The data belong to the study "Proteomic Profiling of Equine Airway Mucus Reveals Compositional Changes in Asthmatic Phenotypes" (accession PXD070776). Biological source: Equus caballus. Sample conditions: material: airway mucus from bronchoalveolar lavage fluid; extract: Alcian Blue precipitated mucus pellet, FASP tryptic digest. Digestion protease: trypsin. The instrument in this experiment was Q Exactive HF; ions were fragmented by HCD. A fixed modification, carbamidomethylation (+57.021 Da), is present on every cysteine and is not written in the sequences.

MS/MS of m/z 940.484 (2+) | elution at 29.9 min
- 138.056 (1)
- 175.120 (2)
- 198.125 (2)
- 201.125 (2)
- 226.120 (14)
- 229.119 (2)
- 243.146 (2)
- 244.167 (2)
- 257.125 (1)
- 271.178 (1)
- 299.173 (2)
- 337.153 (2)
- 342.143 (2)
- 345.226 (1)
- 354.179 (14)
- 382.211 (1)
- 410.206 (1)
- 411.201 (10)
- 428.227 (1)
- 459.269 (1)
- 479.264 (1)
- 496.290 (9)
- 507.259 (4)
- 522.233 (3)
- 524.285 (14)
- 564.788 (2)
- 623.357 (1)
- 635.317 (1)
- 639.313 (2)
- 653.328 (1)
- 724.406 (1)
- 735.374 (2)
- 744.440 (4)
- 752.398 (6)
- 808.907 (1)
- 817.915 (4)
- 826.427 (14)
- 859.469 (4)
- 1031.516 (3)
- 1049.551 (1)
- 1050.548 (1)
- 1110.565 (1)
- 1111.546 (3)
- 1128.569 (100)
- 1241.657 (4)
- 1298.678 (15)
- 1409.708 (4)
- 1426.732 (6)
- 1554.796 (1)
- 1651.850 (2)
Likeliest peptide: VEPQQGIPGDDTALNGIR
Posterior probability: 99%
Next best: none
Modified residues: none | Cleavages seen: 12 of 17
Identified fragments:
y11: 1128.569
y13: 1298.678
y16^2+: 826.427
int. PQ: 226.120
int. PQQGI: 524.285
int. PQQ: 354.179
int. PQQG: 411.201
y14: 1426.732
b7: 752.398
y7: 744.440
y8: 859.469
y12: 1241.657
y10-18^2+: 507.259
y14-17: 1409.708
y16-17^2+: 817.915
y11-17: 1111.546
y10: 1031.516
int. QGI: 299.173
y16: 1651.850
b6: 639.313
int. PQ-28: 198.125
b2: 229.119
a2: 201.125
y1: 175.120
y11^2+: 564.788
b7-17: 735.374
y11-18: 1110.565
y4: 459.269
a7: 724.406
y3: 345.226
y2-17: 271.178
y15: 1554.796
int. QQ: 257.125